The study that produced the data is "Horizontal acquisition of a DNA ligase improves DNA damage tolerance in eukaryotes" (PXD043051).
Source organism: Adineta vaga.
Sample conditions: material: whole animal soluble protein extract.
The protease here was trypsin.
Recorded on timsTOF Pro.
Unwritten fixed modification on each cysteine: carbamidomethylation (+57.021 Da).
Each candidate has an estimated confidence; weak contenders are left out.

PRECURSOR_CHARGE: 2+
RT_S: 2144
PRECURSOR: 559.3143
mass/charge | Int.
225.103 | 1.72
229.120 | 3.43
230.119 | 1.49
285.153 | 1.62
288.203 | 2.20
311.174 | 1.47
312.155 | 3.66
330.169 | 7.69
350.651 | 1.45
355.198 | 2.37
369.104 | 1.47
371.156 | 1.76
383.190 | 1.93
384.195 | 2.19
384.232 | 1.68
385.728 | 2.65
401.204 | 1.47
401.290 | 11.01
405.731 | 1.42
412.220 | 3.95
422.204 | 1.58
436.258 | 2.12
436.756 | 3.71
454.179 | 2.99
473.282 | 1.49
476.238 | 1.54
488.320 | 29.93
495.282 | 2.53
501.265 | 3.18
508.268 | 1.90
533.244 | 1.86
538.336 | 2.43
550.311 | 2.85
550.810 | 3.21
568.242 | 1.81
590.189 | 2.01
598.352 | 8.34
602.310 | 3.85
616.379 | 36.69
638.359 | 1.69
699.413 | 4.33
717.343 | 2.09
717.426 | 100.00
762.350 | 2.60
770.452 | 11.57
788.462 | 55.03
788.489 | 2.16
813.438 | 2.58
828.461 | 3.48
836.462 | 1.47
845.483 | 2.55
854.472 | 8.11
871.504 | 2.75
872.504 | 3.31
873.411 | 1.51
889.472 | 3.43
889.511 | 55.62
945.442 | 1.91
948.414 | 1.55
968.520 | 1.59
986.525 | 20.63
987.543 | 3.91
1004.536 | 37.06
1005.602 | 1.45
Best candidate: LDTATQSLIR
ID confidence: 0.50
Next best: LDTATQSLLR (0.50)
Mass alone cannot separate the I and L versions.
Identified fragments under the best match: 229.120 -> b2+, 288.203 -> y2+, 312.155 -> b3-H2O+, 330.169 -> b3+, 383.190 -> b4-H2O+, 385.728 -> y7-H2O++, 401.204 -> b4+, 401.290 -> y3+, 436.258 -> y8-H2O++, 488.320 -> y4+, 550.311 -> prec-H2O++, 550.810 -> prec-NH3++, 616.379 -> y5+, 699.413 -> y6-H2O+, 717.343 -> b7+, 717.426 -> y6+, 770.452 -> y7-H2O+, 788.462 -> y7+, 871.504 -> y8-H2O+, 889.511 -> y8+, 986.525 -> y9-H2O+, 1004.536 -> y9+